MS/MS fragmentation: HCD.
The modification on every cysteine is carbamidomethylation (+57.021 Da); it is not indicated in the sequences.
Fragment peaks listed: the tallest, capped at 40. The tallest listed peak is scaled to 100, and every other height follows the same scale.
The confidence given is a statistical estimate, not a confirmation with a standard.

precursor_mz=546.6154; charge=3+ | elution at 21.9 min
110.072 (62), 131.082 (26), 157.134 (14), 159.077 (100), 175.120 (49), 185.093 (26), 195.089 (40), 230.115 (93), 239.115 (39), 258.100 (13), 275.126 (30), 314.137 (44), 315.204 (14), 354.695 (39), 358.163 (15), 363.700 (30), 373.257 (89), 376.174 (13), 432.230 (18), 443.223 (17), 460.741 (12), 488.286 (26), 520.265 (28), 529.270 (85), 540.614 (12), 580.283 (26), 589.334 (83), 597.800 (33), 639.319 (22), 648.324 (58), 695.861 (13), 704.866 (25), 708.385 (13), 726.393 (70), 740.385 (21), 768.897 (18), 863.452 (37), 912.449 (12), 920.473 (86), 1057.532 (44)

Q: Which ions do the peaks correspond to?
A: y1 +R at 175.120 | y3 +VV at 373.257 | y4 +D at 488.286 | y5 +T at 589.334 | y6 +H at 726.393 | y6(2+) at 363.700 | y7 +H at 863.452 | y7(2+) at 432.230 | y8 +G at 920.473 | y8(2+) at 460.741 | y9 +H at 1057.532 | y9(2+) at 529.270 | y10(2+) +H at 597.800 | y11(2+) +T at 648.324 | y12(2+) +I at 704.866 | y13(2+) +A at 740.385 | y14(2+) +G at 768.897 | b2 +TG at 159.077 | b3 +A at 230.115 | b9 at 912.449 | y6-H2O at 708.385 | y6-H2O(2+) at 354.695 | y9-H2O(2+) at 520.265 | y11-H2O(2+) at 639.319 | y12-H2O(2+) at 695.861 | a2 at 131.082 | precursor-H2O(3+) at 540.614 | internal HG at 195.089 | internal TH at 239.115 | internal HH at 275.126 | internal THH-H2O at 358.163 | internal THH at 376.174 | imm(H) at 110.072

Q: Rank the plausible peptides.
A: TGAITHHGHHTDVVR
Confidence in the match: high, 99%

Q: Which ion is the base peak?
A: For m/z 159.077, the assignment is b2: the first 2 residues (TG), charge 1+.

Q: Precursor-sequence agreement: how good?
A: Using the theoretical m/z of 546.6134, one obtains an error of +3.7 ppm.